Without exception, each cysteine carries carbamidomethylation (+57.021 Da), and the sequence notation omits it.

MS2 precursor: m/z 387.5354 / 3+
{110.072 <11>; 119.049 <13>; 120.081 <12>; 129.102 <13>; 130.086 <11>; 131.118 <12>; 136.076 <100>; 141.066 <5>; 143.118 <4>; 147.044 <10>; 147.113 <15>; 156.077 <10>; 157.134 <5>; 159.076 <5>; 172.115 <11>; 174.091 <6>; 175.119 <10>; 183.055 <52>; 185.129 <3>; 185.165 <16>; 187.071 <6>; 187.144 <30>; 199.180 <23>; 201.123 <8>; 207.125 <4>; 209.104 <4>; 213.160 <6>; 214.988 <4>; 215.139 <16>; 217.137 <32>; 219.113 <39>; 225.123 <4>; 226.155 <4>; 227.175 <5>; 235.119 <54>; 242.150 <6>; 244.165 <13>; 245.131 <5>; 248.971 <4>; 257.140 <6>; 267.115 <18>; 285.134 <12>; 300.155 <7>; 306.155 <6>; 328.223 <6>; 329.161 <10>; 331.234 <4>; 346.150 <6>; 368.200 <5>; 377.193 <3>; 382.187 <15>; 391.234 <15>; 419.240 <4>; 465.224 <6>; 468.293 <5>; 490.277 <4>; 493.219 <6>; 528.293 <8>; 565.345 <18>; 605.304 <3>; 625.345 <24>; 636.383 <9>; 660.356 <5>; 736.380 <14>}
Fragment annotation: y1 at 147.11, y2 at 244.17, y3 at 391.23, y4 at 528.29, y5 at 625.35, y1-H2O at 129.10, y1-NH3 at 130.09, y2-H2O at 226.16, y6-NH3 at 736.38, a2 at 267.12, int(PHF) at 382.19, imm H at 110.07, imm F at 120.08, imm Y at 136.08
Ranking:
- YMIQPHFPK [99%]
PTMs: none | Theoretical neutral mass: 1159.5848 Da | Precursor mass error: -0.4 ppm | Intensity explained: 34% | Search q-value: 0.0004 | Observed mass: 1159.584 Da | Residues whose order the peaks leave open: Y1-Q4

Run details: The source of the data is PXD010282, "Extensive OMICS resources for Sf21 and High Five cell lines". The study's record names Spodoptera frugiperda and Trichoplusia ni. The sample: strain: Sf21; material: cells; extract: tryptic peptides, high pH reversed-phase prefractionated; method: MaxQuant Andromeda peak list, HCD FTMS. Digestion of the proteins employed trypsin. Note that fragments of known charge are reported as if singly charged.